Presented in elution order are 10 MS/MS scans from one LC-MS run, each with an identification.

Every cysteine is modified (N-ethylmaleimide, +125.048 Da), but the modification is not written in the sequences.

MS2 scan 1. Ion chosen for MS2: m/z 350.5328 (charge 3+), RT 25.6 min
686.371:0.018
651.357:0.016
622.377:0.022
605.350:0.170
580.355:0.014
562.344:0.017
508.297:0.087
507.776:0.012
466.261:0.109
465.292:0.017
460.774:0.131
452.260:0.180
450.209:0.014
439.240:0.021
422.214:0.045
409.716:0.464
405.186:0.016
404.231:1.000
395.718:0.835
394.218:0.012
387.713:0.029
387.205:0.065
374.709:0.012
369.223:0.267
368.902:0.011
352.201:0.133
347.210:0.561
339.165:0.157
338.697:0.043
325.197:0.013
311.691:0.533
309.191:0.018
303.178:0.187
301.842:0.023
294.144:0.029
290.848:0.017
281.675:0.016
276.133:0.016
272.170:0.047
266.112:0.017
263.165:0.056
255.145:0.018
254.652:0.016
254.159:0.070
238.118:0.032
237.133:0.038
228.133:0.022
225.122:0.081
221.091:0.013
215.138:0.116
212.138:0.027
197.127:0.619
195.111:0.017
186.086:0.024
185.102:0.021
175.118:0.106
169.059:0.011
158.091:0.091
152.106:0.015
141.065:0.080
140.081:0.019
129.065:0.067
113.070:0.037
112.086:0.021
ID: ELNAPRPPR
Match confidence: near certain
Other candidates: n/a
Assignments:
404.23 → y7^2
395.72 → y7-NH3^2
347.21 → y6^2
311.69 → y5^2
369.22 → y3
303.18 → y5-NH3^2
452.26 → y8-NH3^2
605.35 → y5-NH3
339.17 → b3-H2O
352.20 → y3-NH3
460.77 → y8^2
215.14 → a2
175.12 → y1
158.09 → y1-NH3
508.30 → y4-NH3
225.12 → b2-H2O
254.16 → y2-H2O
263.17 → y4^2
272.17 → y2
338.70 → y6-NH3^2
186.09 → internal-NA
228.13 → internal-LN
622.38 → y5
439.24 → internal-NAPR
112.09 → imm R-NH3
255.15 → y2-NH3
195.11 → internal-PP
254.65 → y4-NH3^2
325.20 → internal-APR

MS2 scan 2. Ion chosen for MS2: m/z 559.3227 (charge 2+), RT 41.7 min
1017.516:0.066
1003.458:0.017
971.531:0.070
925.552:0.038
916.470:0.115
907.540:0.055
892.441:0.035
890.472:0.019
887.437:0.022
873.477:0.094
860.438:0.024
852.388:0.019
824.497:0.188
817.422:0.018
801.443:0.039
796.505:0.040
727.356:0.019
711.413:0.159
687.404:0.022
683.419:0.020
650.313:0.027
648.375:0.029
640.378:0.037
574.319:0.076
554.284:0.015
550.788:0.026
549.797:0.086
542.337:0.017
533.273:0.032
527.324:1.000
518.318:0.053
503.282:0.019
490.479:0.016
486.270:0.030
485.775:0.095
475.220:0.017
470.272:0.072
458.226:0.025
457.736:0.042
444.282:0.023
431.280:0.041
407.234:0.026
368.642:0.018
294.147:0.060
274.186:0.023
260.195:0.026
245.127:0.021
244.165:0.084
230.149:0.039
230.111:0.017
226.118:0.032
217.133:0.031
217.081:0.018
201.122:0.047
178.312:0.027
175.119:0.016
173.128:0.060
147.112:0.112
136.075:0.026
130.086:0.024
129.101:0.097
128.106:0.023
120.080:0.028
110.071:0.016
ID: VRVDGLALM[Oxidation]K
Match confidence: near certain
Other candidates: n/a
Assignments:
527.32 → parent-CH4SO^2
824.50 → b8
711.41 → b7
147.11 → y1
129.10 → y1-H2O
574.32 → y5-NH3
470.27 → b4
971.53 → b9
294.15 → y2
907.54 → b9-CH4SO
796.51 → a8
230.15 → y2-CH4SO
640.38 → b6
486.27 → b9^2
648.38 → y6
407.23 → y3
130.09 → y1-NH3
683.42 → a7

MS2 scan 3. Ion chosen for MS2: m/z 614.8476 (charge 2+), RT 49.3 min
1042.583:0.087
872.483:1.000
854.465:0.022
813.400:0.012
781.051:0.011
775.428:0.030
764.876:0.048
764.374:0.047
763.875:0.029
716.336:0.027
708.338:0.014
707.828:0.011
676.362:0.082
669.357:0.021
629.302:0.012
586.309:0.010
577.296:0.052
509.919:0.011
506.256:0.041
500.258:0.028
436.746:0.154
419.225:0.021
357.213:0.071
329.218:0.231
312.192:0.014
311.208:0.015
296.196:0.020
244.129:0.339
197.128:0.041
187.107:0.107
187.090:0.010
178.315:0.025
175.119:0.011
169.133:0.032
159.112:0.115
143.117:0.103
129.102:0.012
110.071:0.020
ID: SVGIPVVASSGAGK
Match confidence: near certain
Other candidates: n/a
Assignments:
872.48 → y10
244.13 → b3
329.22 → a4
436.75 → y10^2
159.11 → a2
187.11 → b2
1042.58 → y12
676.36 → y8
357.21 → b4
577.30 → y7
197.13 → internal-PV
506.26 → y6
169.13 → internal-PV-CO
775.43 → y9
854.47 → y10-H2O
419.23 → y5
296.20 → internal-PVV
129.10 → y1-H2O

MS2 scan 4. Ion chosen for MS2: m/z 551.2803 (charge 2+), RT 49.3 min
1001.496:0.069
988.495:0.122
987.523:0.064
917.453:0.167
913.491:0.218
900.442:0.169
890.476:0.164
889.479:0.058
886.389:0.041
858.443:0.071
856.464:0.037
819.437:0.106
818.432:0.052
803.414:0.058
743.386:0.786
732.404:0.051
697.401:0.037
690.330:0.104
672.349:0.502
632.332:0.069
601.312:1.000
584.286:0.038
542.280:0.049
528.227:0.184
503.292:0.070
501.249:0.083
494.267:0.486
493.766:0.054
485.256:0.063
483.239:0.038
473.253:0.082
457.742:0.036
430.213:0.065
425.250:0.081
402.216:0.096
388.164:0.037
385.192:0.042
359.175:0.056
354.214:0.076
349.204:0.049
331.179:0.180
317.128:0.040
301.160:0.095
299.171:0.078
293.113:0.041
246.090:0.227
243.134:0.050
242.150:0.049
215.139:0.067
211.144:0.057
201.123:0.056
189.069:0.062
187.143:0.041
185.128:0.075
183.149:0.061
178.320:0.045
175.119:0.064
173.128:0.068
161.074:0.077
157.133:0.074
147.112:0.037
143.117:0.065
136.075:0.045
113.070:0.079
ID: GMGLAAPPTMR
Match confidence: near certain
Other candidates: n/a
Assignments:
601.31 → y5
743.39 → y7
672.35 → y6
246.09 → b3
913.49 → y9
331.18 → a4
402.22 → a5
301.16 → y5^2
501.25 → b6
473.25 → a6
161.07 → a2
430.21 → b5
175.12 → y1
189.07 → b2
359.18 → b4
242.15 → internal-GLA
542.28 → parent-H2O^2
584.29 → y5-NH3
483.24 → b6-H2O
856.46 → y8
Likely interfering peptide: IANLEADLDK/2 at m/z 551.29, with y1 147.11, b2 185.13, b3 299.17, y6 690.33, y7 803.41, y8 917.45, y9 988.50

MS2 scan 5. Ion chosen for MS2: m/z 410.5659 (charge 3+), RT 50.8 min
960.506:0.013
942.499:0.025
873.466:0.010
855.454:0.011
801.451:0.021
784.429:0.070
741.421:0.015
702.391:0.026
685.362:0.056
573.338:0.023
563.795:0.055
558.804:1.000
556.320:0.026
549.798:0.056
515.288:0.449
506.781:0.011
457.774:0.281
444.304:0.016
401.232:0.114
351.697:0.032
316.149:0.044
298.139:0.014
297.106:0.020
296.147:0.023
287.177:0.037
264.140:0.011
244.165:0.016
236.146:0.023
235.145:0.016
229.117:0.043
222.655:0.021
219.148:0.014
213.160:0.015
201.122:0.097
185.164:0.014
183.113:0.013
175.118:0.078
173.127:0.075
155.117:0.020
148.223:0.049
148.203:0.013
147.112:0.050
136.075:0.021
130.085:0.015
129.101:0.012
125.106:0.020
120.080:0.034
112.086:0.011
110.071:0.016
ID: LSDIVEELRR
Match confidence: near certain
Other candidates: n/a
Assignments:
558.80 → y9^2
515.29 → y8^2
457.77 → y7^2
401.23 → y6^2
201.12 → b2
175.12 → y1
173.13 → a2
784.43 → y6-NH3
685.36 → y5-NH3
549.80 → y9-H2O^2
316.15 → b3
229.12 → internal-DI
287.18 → y4^2
351.70 → y5^2
702.39 → y5
556.32 → y4-NH3
222.66 → y3^2
801.45 → y6
444.30 → y3
213.16 → internal-IV
298.14 → b3-H2O
185.16 → internal-IV-CO
183.11 → b2-H2O
112.09 → imm R-NH3

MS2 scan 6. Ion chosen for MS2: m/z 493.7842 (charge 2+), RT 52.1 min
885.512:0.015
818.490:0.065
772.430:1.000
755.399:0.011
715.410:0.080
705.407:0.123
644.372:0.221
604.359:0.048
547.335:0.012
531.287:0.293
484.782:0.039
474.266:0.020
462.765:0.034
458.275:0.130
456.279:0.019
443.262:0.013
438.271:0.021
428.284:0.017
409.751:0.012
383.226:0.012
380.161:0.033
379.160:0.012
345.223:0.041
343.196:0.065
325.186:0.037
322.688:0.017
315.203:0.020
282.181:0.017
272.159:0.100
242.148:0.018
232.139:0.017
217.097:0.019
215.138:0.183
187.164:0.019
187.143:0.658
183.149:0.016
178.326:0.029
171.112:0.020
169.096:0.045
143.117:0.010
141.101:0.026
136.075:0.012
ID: TLGALGEIGR
Match confidence: near certain
Other candidates: n/a
Assignments:
772.43 → y8
187.14 → a2
531.29 → y5
644.37 → y6
215.14 → b2
272.16 → b3
715.41 → y7
343.20 → b4
345.22 → y3
484.78 → parent-H2O^2
325.19 → b4-H2O
438.27 → b5-H2O
171.11 → internal-LG
315.20 → a4
474.27 → y4
456.28 → b5
242.15 → internal-LGA
232.14 → y2
322.69 → y6^2
428.28 → a5
885.51 → y9
443.26 → y9^2
755.40 → y8-NH3
143.12 → internal-LG-CO

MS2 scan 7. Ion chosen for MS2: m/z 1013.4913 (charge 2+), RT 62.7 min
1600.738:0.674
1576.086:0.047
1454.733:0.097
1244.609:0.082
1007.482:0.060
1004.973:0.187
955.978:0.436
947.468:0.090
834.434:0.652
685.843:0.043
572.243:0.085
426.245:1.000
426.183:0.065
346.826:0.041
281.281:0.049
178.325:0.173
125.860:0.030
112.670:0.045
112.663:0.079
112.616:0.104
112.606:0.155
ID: DQDGRPIPQPSFFDGPPR
Match confidence: very likely
Other candidates: n/a
Assignments:
426.25 → y4
1600.74 → b14
834.43 → y15^2
955.98 → y17^2
1004.97 → parent-NH3^2
1454.73 → y13
947.47 → y17-NH3^2
572.24 → b5
1244.61 → y11
1007.48 → b9

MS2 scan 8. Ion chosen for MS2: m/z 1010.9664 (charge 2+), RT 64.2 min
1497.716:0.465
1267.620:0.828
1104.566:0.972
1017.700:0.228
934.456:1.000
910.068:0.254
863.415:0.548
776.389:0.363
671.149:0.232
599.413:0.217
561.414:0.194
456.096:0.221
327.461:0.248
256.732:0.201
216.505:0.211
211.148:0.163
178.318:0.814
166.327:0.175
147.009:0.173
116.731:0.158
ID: SSFAMTEYGIASSDATNIR
Match confidence: very likely
Other candidates: n/a
Assignments:
934.46 → y9
1104.57 → y11
1267.62 → y12
863.42 → y8
1497.72 → y14
776.39 → y7

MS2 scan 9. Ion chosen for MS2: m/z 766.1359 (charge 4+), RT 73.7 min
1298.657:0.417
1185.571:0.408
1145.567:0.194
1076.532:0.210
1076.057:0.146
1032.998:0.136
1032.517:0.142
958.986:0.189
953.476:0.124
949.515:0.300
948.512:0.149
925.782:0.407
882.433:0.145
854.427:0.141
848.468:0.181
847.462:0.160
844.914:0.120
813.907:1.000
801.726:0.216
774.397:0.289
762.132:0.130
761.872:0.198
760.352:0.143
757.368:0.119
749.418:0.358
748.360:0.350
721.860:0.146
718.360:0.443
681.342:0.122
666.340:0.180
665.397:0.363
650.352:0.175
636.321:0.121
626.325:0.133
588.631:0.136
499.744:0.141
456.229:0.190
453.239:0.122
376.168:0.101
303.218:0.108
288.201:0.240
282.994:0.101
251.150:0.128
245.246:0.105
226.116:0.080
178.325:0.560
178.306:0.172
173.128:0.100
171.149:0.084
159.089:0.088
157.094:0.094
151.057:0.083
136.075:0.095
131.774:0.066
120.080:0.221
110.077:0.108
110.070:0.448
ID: RELVEAGSLDDLHPSSPLFSHDLEELR
Match confidence: very likely
Other candidates: n/a
Assignments:
813.91 → y14^2
110.07 → imm H
718.36 → b13^2
1298.66 → b12
1185.57 → b11
774.40 → y6
288.20 → y2
120.08 → imm F
801.73 → b22^3
761.87 → parent-NH3^4
1145.57 → y9
456.23 → y7^2
958.99 → b18^2
721.86 → y12^2
1076.06 → b20^2
882.43 → y15^2
1032.52 → b19^2
499.74 → y8^2
588.63 → y15^3
626.33 → y16^3
251.15 → internal-LH
844.91 → b16-H2O^2
757.37 → y6-NH3

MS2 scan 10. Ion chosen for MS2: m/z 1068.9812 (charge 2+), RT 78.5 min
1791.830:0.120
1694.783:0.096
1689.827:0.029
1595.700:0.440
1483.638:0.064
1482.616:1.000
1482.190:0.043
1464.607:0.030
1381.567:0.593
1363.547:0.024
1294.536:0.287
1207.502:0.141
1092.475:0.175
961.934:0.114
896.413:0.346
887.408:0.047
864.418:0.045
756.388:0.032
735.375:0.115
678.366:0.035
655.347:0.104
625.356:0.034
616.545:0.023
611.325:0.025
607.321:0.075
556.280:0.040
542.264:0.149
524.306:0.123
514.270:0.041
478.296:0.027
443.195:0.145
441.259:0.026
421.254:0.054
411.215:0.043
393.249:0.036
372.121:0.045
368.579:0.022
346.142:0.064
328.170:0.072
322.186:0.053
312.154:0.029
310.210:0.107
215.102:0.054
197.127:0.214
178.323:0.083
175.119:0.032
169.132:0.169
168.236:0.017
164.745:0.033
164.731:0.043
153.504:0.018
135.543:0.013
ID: VDMPVITSSDCEGAGEVFR
Match confidence: near certain
Other candidates: n/a
Assignments:
1482.62 → y13
1381.57 → y12
1595.70 → y14
896.41 → y16^2
1294.54 → y11
197.13 → internal-PV
1092.48 → y9
169.13 → internal-PV-CO
542.26 → b5
443.20 → b4
1207.50 → y10
1791.83 → y16
735.38 → y7
961.93 → y17^2
310.21 → internal-PVI
655.35 → b6
607.32 → y5
328.17 → internal-MPV
346.14 → b3
215.10 → b2
421.25 → y3
322.19 → y2
887.41 → y16-H2O^2
864.42 → y8
514.27 → a5
756.39 → b7
175.12 → y1
1464.61 → y13-H2O
1363.55 → y12-H2O

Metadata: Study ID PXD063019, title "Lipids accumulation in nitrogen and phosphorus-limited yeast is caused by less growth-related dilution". Organisms in this study: Yarrowia lipolytica and Rhodotorula toruloides. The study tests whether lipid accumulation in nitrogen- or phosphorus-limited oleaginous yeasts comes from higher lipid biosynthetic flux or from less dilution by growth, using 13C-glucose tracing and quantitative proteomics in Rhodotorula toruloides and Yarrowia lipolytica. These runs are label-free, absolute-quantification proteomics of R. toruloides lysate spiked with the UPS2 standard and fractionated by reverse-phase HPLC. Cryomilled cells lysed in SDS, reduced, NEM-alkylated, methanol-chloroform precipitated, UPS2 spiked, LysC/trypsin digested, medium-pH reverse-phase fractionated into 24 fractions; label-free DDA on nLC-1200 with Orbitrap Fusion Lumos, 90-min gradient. Experimental condition: strain: IFO0880; material: cells; method: label-free data-dependent acquisition, Orbitrap Fusion Lumos. Proteins were subjected to digestion with trypsin. These are HCD spectra.